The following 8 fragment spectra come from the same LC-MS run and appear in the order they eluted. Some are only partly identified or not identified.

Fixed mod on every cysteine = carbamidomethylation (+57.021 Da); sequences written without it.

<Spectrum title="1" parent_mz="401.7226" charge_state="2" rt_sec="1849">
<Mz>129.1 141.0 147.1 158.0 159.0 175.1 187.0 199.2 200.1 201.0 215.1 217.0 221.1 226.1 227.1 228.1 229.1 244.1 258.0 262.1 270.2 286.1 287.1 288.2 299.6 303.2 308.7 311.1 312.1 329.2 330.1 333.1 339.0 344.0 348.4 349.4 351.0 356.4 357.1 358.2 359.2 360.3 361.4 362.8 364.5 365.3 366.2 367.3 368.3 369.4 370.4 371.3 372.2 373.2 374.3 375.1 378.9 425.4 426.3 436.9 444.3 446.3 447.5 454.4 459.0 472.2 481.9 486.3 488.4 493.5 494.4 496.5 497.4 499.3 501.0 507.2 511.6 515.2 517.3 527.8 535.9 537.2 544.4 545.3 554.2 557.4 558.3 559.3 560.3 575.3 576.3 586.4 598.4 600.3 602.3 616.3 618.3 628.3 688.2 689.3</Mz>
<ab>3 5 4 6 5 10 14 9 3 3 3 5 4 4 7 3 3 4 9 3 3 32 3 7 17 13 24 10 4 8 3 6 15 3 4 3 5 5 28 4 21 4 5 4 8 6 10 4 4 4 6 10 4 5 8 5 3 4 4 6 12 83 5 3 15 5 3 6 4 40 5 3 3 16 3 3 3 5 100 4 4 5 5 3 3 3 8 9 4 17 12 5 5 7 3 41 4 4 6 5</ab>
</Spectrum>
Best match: ADVASALR (0.99)
Elemental formula: C33H59N11O12
Theoretical neutral mass: 801.4345 Da
Explained intensity: 48%
Backbone bonds with an ion: 7 of 7
Order not shown by the fragments: none
Fragment ions: y1 = 175.1, b2 = 187.0, b3 = 286.1, y2 = 288.2, y6++ = 308.7, b4-H2O = 339.0, b4 = 357.1, b4 13C = 358.2, y3 = 359.2, y3 13C = 360.3, y7++ = 366.2, b5 = 444.3, y4 = 446.3, y5-H2O = 499.3, b6 = 515.2, y5 = 517.3, y6 = 616.3, b7 = 628.3

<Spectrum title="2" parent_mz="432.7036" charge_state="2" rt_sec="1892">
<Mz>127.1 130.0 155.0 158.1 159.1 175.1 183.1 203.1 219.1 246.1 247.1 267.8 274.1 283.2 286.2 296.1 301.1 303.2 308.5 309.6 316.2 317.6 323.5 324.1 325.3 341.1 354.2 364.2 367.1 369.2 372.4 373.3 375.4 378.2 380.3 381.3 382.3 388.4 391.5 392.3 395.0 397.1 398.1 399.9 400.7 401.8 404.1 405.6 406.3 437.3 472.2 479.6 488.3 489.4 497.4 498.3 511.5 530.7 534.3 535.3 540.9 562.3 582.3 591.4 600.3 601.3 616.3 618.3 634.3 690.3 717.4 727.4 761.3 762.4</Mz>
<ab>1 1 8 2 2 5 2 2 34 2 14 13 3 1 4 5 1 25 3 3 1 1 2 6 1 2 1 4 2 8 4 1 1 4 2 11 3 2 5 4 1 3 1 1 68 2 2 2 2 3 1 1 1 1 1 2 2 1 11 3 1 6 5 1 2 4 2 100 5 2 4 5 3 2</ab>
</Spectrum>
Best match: MSWEGVR (0.75); or none of these (0.25)
Fragment ions: y1-NH3 = 158.1, y1 = 175.1, b2 = 219.1, y2 = 274.1, b4 = 534.3, b4 13C = 535.3, b6 = 690.3

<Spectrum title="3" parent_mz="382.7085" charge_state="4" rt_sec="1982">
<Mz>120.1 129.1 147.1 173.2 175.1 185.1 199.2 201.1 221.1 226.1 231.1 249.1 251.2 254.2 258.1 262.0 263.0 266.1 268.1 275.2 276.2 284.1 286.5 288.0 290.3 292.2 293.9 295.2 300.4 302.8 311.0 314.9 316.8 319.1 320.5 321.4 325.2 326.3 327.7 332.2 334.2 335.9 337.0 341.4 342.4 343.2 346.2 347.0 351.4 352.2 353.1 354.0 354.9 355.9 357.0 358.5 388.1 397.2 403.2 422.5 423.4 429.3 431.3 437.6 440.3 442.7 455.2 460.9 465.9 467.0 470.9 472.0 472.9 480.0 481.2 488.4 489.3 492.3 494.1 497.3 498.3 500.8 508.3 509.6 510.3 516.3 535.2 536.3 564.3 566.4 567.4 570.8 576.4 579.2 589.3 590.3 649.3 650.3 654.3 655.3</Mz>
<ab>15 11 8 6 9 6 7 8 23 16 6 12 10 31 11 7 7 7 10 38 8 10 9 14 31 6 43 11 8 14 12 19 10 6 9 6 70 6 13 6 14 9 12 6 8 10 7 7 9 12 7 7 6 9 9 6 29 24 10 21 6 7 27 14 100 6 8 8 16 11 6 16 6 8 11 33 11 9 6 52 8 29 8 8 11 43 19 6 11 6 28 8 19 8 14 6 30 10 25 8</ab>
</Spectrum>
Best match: HHIFNPQSGIIHK (0.99)
Elemental formula: C70H106N22O17
Theoretical neutral mass: 1526.8106 Da
Explained intensity: 39%
Backbone bonds with an ion: 9 of 12
Order not shown by the fragments: P6-Q7, G9-I10
Fragment ions: Imm-F = 120.1, y1 = 147.1, y2-H2O = 266.1, b4++ = 268.1, b2 = 275.2, y2 = 284.1, y8+++ = 293.9, b5++ = 325.2, y6++ = 327.7, b3 = 388.1, y3 = 397.2, y8++ = 440.3, y4-H2O = 492.3, y9++ = 497.3, b4 = 535.2, b4 13C = 536.3, b10++ = 566.4, y5 = 567.4, y10++ = 570.8, b5 = 649.3, b5 13C = 650.3, y6 = 654.3, y6 13C = 655.3

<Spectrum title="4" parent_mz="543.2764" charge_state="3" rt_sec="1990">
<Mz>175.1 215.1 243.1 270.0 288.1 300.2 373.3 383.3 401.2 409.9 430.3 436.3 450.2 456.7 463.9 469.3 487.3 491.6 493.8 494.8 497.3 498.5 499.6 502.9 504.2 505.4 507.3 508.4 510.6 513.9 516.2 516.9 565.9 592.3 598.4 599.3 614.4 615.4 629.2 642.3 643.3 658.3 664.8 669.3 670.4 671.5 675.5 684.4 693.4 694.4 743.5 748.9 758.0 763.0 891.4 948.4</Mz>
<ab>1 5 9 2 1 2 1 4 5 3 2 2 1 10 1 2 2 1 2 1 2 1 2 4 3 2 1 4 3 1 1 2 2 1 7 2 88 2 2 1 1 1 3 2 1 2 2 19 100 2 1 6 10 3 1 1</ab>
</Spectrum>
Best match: LEGTPACRPSEAALR (0.99)
Elemental formula: C67H114N22O23S
Theoretical neutral mass: 1626.8148 Da
Explained intensity: 77%
Backbone bonds with an ion: 4 of 14
Order not shown by the fragments: P5-R15
Fragment ions: a2 = 215.1, b2 = 243.1, b4-H2O = 383.3, b4 = 401.2, y11+++ = 409.9, y13-H2O+++ = 456.7, y11++ = 614.4, y6-NH3 = 629.2, y12++ = 664.8, y13-H2O++ = 684.4, y13++ = 693.4, y14-H2O++ = 748.9, y14++ = 758.0

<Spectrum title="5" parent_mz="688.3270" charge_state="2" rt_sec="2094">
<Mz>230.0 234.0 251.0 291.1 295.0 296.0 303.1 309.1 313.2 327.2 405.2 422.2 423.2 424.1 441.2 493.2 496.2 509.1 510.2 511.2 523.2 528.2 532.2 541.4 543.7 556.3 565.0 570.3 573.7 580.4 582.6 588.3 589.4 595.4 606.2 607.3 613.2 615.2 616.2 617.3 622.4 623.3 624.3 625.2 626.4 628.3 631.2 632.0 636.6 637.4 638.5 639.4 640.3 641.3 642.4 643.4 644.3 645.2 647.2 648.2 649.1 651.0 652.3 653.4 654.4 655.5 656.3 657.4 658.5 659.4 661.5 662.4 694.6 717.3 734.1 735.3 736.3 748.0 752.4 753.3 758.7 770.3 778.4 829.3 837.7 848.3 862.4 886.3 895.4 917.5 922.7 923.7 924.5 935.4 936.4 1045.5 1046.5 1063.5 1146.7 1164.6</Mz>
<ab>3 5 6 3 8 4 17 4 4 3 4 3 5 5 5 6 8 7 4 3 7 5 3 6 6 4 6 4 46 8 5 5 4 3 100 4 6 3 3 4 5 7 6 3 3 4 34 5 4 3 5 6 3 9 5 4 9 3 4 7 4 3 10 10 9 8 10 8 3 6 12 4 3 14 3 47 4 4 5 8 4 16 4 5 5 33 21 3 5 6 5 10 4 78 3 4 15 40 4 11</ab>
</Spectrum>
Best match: NPTQSLEPSMGSK (0.99)
Elemental formula: C56H94N16O22S
Theoretical neutral mass: 1374.6449 Da
Explained intensity: 58%
Backbone bonds with an ion: 10 of 12
Species: Mus musculus
Order not shown by the fragments: G11-K13
Fragment ions: y3 = 291.1, b3-H2O = 295.0, b3 = 313.2, y4-NH3 = 405.2, y4 = 422.2, b4-H2O = 423.2, b4-NH3 = 424.1, b4 = 441.2, y5 = 509.1, b5 = 528.2, y11-H2O++ = 573.7, y6-H2O = 588.3, y6 = 606.2, y6 13C = 607.3, b6-H2O = 623.3, y12++ = 631.2, b6 = 641.3, b6 13C = 642.4, y7-H2O = 717.3, y7 = 735.3, y7 13C = 736.3, b7-H2O = 752.4, b7-NH3 = 753.3, b7 = 770.3, y8 = 848.3, y9 = 935.4, y10-H2O = 1045.5, y10-NH3 = 1046.5, y10 = 1063.5, y11 = 1164.6

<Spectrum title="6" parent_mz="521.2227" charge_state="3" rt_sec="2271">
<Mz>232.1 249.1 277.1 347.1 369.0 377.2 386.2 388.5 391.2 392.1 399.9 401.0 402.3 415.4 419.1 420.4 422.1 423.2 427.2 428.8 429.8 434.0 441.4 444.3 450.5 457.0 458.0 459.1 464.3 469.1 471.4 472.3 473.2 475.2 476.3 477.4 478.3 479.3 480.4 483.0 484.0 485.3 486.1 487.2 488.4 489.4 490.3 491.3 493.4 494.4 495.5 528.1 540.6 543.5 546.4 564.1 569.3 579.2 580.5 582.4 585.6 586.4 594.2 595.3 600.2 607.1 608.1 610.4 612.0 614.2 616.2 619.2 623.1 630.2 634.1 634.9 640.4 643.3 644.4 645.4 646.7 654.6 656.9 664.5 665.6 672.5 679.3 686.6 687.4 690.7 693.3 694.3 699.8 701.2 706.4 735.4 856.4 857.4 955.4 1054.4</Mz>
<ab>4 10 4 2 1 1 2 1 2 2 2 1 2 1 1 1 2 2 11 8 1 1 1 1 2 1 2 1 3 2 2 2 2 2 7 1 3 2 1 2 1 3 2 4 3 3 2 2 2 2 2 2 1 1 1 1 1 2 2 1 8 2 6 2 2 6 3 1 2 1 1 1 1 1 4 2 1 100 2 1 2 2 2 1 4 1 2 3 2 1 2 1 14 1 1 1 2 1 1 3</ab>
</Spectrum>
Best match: YLDDRYEMEDGR (0.99)
Elemental formula: C65H96N18O25S
Theoretical neutral mass: 1560.6515 Da
Explained intensity: 49%
Backbone bonds with an ion: 8 of 11
Order not shown by the fragments: R5-E7, G11-R12
Fragment ions: y2 = 232.1, a2 = 249.1, b2 = 277.1, y3 = 347.1, b3 = 392.1, y4 = 476.3, y4 13C = 477.4, b7++ = 478.3, y8++ = 528.1, y9++ = 585.6, y5 = 607.1, y10++ = 643.3, y11++ = 699.8

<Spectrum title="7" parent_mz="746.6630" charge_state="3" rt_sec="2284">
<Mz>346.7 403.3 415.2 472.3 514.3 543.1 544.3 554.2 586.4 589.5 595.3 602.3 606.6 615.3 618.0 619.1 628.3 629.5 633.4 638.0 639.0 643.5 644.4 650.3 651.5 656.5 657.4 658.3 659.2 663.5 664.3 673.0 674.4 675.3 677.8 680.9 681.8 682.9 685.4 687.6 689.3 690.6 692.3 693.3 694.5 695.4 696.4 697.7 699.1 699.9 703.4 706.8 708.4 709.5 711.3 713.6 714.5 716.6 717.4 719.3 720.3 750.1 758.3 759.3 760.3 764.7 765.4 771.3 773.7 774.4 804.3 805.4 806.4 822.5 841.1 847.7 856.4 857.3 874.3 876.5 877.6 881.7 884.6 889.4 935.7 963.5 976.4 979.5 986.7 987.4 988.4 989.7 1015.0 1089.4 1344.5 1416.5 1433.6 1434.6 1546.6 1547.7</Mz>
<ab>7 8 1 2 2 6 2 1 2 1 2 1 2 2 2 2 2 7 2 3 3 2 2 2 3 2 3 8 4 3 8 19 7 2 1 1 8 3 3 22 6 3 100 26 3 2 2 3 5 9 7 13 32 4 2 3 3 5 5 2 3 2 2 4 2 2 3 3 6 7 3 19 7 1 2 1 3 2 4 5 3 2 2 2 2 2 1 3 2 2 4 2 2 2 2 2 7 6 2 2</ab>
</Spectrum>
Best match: LQDDADTDNTGESALPTM(ox)TAR (0.99)
Elemental formula: C88H144N26O40S
Theoretical neutral mass: 2236.9754 Da
Explained intensity: 51%
Backbone bonds with an ion: 10 of 20
Order not shown by the fragments: L1-D4, G11-S13, P16-R21
Fragment ions: b4 = 472.3, b5 = 543.1, b6 = 658.3, b6 13C = 659.2, b13-H2O++ = 673.0, b13++ = 681.8, y6 = 692.3, y6 13C = 693.3, b14-H2O++ = 708.4, b7 = 759.3, b7 13C = 760.3, y7 = 805.4, y7 13C = 806.4, b8-H2O = 856.4, b8 = 874.3, y8 = 876.5, y8 13C = 877.6, b9 = 988.4, b10 = 1089.4, b14 = 1433.6, b14 13C = 1434.6

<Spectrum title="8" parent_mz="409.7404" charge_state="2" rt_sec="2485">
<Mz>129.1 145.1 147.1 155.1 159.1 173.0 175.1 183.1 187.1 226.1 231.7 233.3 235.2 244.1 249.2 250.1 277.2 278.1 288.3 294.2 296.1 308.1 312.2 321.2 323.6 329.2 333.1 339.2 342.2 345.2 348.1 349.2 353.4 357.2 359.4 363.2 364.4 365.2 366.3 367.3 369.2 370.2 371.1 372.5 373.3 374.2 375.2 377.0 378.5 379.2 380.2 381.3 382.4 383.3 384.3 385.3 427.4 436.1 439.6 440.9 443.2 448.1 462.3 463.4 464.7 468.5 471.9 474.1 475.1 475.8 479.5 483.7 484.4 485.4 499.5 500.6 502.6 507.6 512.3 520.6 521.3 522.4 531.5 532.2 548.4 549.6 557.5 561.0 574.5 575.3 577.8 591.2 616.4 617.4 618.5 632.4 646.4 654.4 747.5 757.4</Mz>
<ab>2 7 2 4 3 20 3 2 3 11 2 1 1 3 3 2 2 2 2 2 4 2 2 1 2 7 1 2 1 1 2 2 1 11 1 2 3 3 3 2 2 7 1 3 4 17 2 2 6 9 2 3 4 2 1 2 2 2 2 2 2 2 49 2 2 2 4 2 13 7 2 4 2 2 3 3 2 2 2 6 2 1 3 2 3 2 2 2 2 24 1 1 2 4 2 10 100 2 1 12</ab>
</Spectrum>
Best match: ATALPAFK (0.99)
Elemental formula: C39H63N9O10
Theoretical neutral mass: 817.4698 Da
Explained intensity: 53%
Backbone bonds with an ion: 5 of 7
Order not shown by the fragments: P5-A6, F7-K8
Fragment ions: y1-H2O = 129.1, a2 = 145.1, b2-H2O = 155.1, b2 = 173.0, b3-H2O = 226.1, b3 = 244.1, y2 = 294.2, a4 = 329.2, b4 = 357.2, y7++ = 374.2, y4 = 462.3, y4 13C = 463.4, y5 = 575.3, y6 = 646.4, b7-H2O = 654.4

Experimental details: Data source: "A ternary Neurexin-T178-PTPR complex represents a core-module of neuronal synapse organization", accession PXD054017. Species in the dataset: Mus musculus and Rattus norvegicus. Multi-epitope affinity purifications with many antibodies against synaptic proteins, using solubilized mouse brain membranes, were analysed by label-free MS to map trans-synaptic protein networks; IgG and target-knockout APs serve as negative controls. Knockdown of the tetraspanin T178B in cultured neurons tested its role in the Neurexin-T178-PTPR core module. Experimental condition: material: brain membrane fraction; treatment: affinity purification with anti-PTPRS; method: Orbitrap Elite, CID top10. The digestion used trypsin. These are CID spectra. Fragment m/z values are accurate only to about 0.5.